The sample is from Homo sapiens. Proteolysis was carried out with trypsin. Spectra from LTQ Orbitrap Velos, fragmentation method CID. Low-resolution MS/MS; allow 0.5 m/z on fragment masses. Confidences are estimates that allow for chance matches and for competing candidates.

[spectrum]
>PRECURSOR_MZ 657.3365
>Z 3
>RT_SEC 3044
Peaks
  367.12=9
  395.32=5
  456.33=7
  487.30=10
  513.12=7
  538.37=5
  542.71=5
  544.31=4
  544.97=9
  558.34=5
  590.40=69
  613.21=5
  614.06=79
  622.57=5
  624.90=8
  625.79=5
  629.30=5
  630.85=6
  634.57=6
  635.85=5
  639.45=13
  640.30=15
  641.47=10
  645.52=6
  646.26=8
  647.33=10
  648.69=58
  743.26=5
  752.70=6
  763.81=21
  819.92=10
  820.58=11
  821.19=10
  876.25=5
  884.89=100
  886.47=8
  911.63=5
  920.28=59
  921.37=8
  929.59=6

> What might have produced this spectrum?
NM(ox)GKPAQPALSREELEAL (prob. 0.90) / NMGKP(ox)AQPALSREELEAL (prob. 0.10)

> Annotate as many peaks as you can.
456.33	b9^2
544.31	b5
590.40	b16^3
614.06	b17^3 or y11^2
634.57	b12^2
743.26	b7
763.81	b14^2
819.92	b15^2
884.89	b16^2
920.28	b17^2

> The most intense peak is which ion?
m/z 884.89 is identified as b16^2, representing the first 16 residues (NMGKPAQPALSREELE), charge 2+.

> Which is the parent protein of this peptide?
RNA cytidine acetyltransferase (NAT10, Q9H0A0), residues 799 to 816.